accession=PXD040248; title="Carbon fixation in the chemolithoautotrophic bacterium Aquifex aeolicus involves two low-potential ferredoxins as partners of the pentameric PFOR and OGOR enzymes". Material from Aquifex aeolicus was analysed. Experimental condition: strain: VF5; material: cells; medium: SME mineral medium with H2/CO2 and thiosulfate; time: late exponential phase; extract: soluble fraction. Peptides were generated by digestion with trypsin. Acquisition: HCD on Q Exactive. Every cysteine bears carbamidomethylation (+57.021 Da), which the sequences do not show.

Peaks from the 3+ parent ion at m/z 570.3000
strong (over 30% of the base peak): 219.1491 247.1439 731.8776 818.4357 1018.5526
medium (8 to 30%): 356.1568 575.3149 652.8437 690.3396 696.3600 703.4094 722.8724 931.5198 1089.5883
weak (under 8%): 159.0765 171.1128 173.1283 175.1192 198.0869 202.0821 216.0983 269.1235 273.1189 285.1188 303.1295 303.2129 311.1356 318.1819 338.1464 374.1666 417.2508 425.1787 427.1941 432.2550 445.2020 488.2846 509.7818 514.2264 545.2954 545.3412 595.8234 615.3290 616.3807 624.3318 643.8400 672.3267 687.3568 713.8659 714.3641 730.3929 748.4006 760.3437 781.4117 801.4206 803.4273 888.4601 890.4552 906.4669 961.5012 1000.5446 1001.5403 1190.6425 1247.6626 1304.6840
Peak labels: 303.2129 = y2; 432.2550 = y3; 545.3412 = y4; 616.3807 = y5; 703.4094 = y6; 818.4357 = y7; 931.5198 = y8; 1018.5526 = y9; 509.7818 = y9^2+; 1089.5883 = y10; 545.2954 = y10^2+; 1190.6425 = y11; 595.8234 = y11^2+; 1247.6626 = y12; 624.3318 = y12^2+; 1304.6840 = y13; 652.8437 = y13^2+; 696.3600 = y14^2+; 731.8776 = y15^2+; 781.4117 = y16^2+; 247.1439 = b2; 318.1819 = b3; 1000.5446 = y9-H2O; 615.3290 = y12-H2O^2+; 643.8400 = y13-H2O^2+; 687.3568 = y14-H2O^2+; 722.8724 = y15-H2O^2+; 219.1491 = a2; 159.0765 = internal AS; 171.1128 = internal VA; 198.0869 = internal ASG-H2O; 202.0821 = internal SGG; 216.0983 = internal ASG; 273.1189 = internal ASGG; 303.1295 = internal SGGT; 1001.5403 = y9-H2O isotope
Best hit: FVASGGTASLDSAIERK - 99%
Mods: none
Chemical formula: C73H121N21O26
Calculated monoisotopic mass: 1707.8792 Da
Precursor error: -0.6 ppm
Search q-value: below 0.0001
From protein: Ferredoxin oxidoreductase (ENJ61_06590, A0A7C5QA50)
Organism: Aquifex aeolicus
Order not shown by the fragments: R16-K17